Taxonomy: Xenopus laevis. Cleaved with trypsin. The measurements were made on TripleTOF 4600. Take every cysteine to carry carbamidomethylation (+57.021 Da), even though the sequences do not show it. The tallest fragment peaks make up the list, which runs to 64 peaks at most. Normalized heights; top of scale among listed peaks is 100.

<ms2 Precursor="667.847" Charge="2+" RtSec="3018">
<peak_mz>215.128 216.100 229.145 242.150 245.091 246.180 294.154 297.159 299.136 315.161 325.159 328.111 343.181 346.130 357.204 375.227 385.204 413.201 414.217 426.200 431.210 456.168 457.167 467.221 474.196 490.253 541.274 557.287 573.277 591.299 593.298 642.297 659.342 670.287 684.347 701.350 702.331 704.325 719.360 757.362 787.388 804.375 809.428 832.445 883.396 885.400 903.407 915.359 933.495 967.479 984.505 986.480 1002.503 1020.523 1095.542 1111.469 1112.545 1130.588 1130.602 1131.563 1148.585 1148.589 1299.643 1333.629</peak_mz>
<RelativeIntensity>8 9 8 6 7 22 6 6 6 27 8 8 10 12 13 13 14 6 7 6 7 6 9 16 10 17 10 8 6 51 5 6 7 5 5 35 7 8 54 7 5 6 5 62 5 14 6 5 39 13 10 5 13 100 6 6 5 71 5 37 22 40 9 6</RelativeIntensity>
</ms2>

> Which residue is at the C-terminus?
The residue is lysine (K).

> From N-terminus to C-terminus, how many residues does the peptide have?
Length: 12 residues.

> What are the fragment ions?
246.180,y2 +VK
375.227,y3 +E
490.253,y4 +D
591.299,y5 +T
719.360,y6 +Q
832.445,y7 +L
933.495,y8 +T
1020.523,y9 +S
1148.585,y10 +Q
701.350,y6-H2O
702.331,y6-NH3
1002.503,y9-H2O
1130.588,y10-H2O
1131.563,y10-NH3
297.159,b3-H2O
659.342,parent-NH3²⁺
216.100,internal QS
242.150,internal LQ

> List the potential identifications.
#1 SVQSTLQTDEVK [99%]